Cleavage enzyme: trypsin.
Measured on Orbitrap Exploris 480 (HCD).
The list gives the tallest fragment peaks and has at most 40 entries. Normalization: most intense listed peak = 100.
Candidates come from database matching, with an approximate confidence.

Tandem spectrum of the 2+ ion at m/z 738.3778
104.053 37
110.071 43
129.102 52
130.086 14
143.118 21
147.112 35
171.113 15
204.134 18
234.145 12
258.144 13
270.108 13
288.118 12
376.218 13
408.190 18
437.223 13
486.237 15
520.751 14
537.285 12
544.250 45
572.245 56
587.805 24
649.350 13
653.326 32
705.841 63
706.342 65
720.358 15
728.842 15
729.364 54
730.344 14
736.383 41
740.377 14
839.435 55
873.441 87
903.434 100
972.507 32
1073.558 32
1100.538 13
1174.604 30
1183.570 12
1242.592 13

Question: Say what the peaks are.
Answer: imm(M) at 104.053 | imm(H) at 110.071 | y1-H2O+ at 129.102 | y1-NH3+ at 130.086 | a2+ at 143.118 | y1+ at 147.112 | b2+ at 171.113 | y2-NH3+ at 258.144 | y3+ at 376.218 | y8++ at 437.223 | b5-H2O+ at 486.237 | y10++ at 537.285 | y11++ at 587.805 | y6+ at 649.350 | y12++ at 653.326 | y7+ at 736.383 | b7+ at 740.377 | y8+ at 873.441 | y9+ at 972.507 | y10+ at 1073.558 | b11+ at 1100.538 | y11+ at 1174.604 | b12-H2O+ at 1183.570

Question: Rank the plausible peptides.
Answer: GLMTTVHSTTATQK
Match confidence: near certain

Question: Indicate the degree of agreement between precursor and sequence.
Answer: The expected m/z is 738.3798, making the error -2.7 ppm.

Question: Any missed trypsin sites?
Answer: None.